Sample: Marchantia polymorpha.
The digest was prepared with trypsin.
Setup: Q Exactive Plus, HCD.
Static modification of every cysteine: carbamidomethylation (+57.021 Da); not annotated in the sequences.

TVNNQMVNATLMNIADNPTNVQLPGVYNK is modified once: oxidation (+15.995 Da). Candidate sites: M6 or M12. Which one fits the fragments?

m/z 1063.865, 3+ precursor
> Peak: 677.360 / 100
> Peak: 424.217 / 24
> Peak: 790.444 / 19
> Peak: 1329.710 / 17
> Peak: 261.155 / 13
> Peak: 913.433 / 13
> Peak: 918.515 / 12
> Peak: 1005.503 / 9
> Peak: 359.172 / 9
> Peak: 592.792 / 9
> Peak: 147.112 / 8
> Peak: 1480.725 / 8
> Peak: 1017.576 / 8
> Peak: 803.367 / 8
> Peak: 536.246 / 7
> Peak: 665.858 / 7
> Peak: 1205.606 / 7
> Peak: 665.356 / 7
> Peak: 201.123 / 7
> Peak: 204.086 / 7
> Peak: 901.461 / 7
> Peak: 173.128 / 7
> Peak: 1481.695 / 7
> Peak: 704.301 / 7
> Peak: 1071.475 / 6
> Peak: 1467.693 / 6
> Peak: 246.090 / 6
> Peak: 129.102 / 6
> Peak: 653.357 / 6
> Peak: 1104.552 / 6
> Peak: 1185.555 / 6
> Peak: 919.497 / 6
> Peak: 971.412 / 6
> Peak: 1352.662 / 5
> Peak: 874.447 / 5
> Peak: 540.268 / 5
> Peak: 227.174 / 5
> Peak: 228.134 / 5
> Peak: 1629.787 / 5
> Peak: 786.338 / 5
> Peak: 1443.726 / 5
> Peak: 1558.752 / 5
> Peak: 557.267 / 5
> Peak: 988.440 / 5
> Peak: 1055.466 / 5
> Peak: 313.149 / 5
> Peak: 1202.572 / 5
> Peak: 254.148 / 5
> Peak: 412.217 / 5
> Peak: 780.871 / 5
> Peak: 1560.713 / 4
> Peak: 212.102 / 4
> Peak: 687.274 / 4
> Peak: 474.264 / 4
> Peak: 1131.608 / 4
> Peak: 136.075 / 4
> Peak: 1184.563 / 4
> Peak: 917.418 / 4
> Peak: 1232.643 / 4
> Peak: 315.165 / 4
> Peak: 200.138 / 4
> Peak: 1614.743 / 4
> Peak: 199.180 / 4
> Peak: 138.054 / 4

Putting the modification on M6 matches b(6) at 704.301, b(7) at 803.367 and b(9) at 988.440; putting it on M12 does not. The modification sits at M6, so the peptide is TVNNQM[+15.9949]VNATLMNIADNPTNVQLPGVYNK.

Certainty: very high
Peaks accounted for: 147.112 -> y(1) | 261.155 -> y(2) | 424.217 -> y(3) | 677.360 -> y(6) | 790.444 -> y(7) | 1017.576 -> y(9) | 1131.608 -> y(10) | 1232.643 -> y(11) | 1329.710 -> y(12) | 665.356 -> y(12)^2 | 201.123 -> b(2) | 315.165 -> b(3) | 557.267 -> b(5) | 704.301 -> b(6) | 803.367 -> b(7) | 917.418 -> b(8) | 988.440 -> b(9) | 1202.572 -> b(11) | 129.102 -> y(1)-H2O | 687.274 -> b(6)-NH3 | 786.338 -> b(7)-NH3 | 971.412 -> b(9)-NH3 | 1071.475 -> b(10)-H2O | 1184.563 -> b(11)-H2O | 1185.555 -> b(11)-NH3 | 1614.743 -> b(15)-NH3 | 173.128 -> a(2) | 200.138 -> internal NI-CO | 212.102 -> internal NP | 228.134 -> internal NI | 246.090 -> internal MN | 254.148 -> internal PGV | 313.149 -> internal NPT | 359.172 -> internal LMN | 412.217 -> internal PTNV | 653.357 -> internal PTNVQL | 136.075 -> Y immonium | 665.858 -> y(12)^2 isotope